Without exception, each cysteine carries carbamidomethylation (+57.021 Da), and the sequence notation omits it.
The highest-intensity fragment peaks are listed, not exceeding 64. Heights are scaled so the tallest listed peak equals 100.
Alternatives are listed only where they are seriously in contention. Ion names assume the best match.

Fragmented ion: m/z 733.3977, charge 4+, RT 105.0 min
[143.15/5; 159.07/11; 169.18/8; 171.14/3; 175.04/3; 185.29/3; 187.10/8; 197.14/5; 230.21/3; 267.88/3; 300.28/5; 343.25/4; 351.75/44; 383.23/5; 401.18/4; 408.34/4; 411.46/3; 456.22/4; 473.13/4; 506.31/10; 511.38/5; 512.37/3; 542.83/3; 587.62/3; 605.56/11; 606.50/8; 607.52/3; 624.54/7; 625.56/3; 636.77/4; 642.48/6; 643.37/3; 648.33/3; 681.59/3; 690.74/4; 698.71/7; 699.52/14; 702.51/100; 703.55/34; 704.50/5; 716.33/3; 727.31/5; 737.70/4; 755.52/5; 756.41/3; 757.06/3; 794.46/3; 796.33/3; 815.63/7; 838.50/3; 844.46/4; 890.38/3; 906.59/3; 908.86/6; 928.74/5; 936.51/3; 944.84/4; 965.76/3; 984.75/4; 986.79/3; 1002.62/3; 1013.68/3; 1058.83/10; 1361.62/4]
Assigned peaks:
  506.31 y4
  605.56 y5
  702.51 y6
  351.75 y6++
  815.63 y7
  408.34 y7++
  928.74 y8
  187.10 b2
  300.28 b3
  642.48 b6
  755.52 b7
  1058.83 b19++
  169.18 b2-H2O
  511.38 b5-H2O
  624.54 b6-H2O
  1013.68 b9-H2O
  159.07 a2
  625.56 b6-H2O isotope
  643.37 b6 isotope
  703.55 y6 isotope
  756.41 b7 isotope
ID: SVLTQIIFEQENKAGDDNLLPVAFLR (confidence 0.99)
Formula: C132H212N34O41
Monoisotopic mass: 2929.5549 Da
Error: +2.3 ppm
Explained intensity: 63%
Backbone bonds with an ion: 9 of 25
Source protein: Putative regulator for granule-associated proteins (phaR, Q9APJ1)
Residues: 67-92

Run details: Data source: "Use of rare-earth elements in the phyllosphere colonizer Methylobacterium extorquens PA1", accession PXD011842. The sample was obtained from Methylorubrum extorquens PA1. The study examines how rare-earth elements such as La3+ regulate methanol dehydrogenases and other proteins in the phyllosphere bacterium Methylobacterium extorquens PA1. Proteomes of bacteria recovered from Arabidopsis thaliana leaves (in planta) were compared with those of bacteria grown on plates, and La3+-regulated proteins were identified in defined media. Sample details: strain: PA1; material: bacterial cells. The enzyme used for digestion was trypsin. How were the spectra acquired? On Orbitrap Fusion, using HCD. Expect fragment mass errors of up to 0.5 m/z.